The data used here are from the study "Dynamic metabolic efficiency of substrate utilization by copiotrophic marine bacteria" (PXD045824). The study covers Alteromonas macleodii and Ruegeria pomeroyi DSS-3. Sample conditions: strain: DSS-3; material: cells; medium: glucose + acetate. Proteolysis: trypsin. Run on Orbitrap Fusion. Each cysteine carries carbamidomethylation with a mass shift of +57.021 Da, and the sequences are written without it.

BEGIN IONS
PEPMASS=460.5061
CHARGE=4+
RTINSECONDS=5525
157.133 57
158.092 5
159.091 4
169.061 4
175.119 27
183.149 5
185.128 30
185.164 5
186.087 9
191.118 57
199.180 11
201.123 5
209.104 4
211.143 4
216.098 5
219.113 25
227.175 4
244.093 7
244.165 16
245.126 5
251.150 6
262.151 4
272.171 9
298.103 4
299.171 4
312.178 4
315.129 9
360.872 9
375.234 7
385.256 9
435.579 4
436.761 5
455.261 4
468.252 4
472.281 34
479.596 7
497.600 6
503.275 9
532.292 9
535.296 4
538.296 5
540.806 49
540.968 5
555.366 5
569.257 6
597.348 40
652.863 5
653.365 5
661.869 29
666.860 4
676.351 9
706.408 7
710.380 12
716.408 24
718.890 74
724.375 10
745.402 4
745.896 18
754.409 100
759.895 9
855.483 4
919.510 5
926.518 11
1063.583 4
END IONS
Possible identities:
- FALANELHARPFPISR (99%)
PTMs: none
Molecular formula: C85H131N25O21
Error: +0.1 ppm
Intensity explained: 80%
Cleavages seen: 11 of 15
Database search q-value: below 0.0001
Protein: DUF3422 domain-containing protein (SPO2818, Q5LPN0)
Residues: 11-26
Protein's organism: Ruegeria pomeroyi
Ions assigned: 157.13 = int AL-CO, 158.09 = y1-NH3, 175.12 = y1, 183.15 = int PI-CO, 185.13 = int AL, 186.09 = int AN, 191.12 = a2, 201.12 = int IS, 209.10 = int HA, 211.14 = int PI, 216.10 = int NE-CO, 219.11 = b2, 244.09 = int NE, 245.13 = y2-NH3, 251.15 = int LH, 262.15 = y2, 299.17 = int LAN, 315.13 = int ANE, 360.87 = y9^3+, 375.23 = y3, 436.76 = y7^2+, 455.26 = y4-NH3, 479.60 = y12^3+, 503.28 = y13^3+, 532.29 = y9-NH3^2+, 540.81 = y9^2+, 540.97 = y14^3+, 597.35 = y10^2+, 652.86 = y11-H2O^2+, 653.37 = y11-H2O^2+ isotope, 661.87 = y11^2+, 710.38 = y12-NH3^2+, 716.41 = y6, 718.89 = y12^2+, 724.38 = b13-NH3^2+, 745.40 = y13-H2O^2+, 745.90 = y13-NH3^2+, 754.41 = y13^2+, 855.48 = y7-NH3, 926.52 = y8-NH3, 1063.58 = y9-NH3